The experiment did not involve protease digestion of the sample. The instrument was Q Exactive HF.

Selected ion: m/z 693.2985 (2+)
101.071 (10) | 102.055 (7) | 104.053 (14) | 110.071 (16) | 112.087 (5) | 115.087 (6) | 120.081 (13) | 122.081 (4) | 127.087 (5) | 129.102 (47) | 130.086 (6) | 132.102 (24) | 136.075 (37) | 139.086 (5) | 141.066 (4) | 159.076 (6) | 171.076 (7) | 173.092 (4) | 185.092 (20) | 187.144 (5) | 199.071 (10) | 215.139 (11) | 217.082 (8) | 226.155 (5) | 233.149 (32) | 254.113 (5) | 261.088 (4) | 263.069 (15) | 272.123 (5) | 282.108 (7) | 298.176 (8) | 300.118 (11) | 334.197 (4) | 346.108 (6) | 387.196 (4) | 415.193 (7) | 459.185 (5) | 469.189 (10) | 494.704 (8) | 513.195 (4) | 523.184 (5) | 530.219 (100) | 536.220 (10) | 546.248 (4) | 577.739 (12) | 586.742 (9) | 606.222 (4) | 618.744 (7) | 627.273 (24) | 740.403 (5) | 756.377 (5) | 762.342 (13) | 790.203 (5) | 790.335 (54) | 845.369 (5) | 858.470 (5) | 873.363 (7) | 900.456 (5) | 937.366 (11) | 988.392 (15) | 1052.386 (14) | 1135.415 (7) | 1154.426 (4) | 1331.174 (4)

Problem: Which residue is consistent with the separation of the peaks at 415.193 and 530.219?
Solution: Delta = 115.026; match: aspartate (D) (residue mass 115.027).

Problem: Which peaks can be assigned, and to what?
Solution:
132.102  y1
233.149  y2
334.197  y3
415.193  b3
530.219  b4
627.273  b5
790.335  b6
937.366  b7
469.189  b7^2
215.139  y2-H2O
513.195  b4-NH3
988.392  b8-CH4SO
618.744  b10-H2O^2
387.196  a3
762.342  a6
199.071  int DT-H2O
217.082  int DT
263.069  int M[+15.9949]D
523.184  int DPYM[+15.9949]
102.055  immonium E
104.053  immonium M
112.087  immonium R-NH3
136.075  immonium Y

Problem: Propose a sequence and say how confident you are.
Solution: REEDPYM[+15.9949]DTTL, probability 99%

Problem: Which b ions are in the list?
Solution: b3, b4, b5, b6 and b7.